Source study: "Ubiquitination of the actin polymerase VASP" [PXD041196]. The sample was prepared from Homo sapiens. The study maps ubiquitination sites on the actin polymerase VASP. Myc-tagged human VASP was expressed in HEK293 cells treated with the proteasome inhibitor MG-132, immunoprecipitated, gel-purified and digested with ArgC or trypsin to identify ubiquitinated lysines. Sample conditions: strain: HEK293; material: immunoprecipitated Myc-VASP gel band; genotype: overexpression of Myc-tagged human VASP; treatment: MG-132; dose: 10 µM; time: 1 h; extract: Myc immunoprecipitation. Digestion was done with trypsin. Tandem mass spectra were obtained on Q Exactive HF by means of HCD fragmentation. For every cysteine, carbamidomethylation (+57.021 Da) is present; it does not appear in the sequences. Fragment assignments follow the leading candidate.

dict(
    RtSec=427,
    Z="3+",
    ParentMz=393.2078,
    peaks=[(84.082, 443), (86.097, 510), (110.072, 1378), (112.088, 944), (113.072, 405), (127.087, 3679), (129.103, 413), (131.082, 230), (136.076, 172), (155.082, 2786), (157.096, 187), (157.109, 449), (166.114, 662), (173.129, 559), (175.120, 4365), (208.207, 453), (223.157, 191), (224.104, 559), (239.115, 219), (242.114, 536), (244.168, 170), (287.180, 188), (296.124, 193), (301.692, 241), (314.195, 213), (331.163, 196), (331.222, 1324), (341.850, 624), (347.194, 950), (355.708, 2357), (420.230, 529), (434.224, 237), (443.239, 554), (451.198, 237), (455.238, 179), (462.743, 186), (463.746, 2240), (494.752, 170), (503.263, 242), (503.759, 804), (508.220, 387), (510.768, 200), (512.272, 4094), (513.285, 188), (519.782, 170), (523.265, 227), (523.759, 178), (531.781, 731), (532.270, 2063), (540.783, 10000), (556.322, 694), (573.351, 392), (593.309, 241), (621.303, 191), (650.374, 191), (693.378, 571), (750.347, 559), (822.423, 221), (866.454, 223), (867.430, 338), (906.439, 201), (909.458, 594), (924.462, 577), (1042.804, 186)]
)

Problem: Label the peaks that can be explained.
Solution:
  86.097 Imm-L/I
  110.072 Imm-H
  112.088 Imm-R-NH3
  127.087 a2
  155.082 b2
  157.109 y1-H2O
  166.114 y2++
  175.120 y1
  224.104 internal GPS-H2O
  242.114 internal GPS
  287.180 y4++
  314.195 y2-NH3
  331.222 y2
  341.850 y8+++
  347.194 y5-NH3++
  355.708 y5++
  420.230 y6++
  443.239 y3-NH3
  451.198 internal PSEH
  455.238 y7-NH3++
  463.746 y7++
  503.263 y8-H2O++
  503.759 y8-NH3++
  512.272 y8++
  531.781 y9-H2O++
  532.270 y9-NH3++
  540.783 y9++
  556.322 y4-NH3
  573.351 y4
  693.378 y5-NH3
  822.423 y6-NH3
  909.458 y7-NH3

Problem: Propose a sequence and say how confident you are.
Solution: PGPSEHIERR - 99%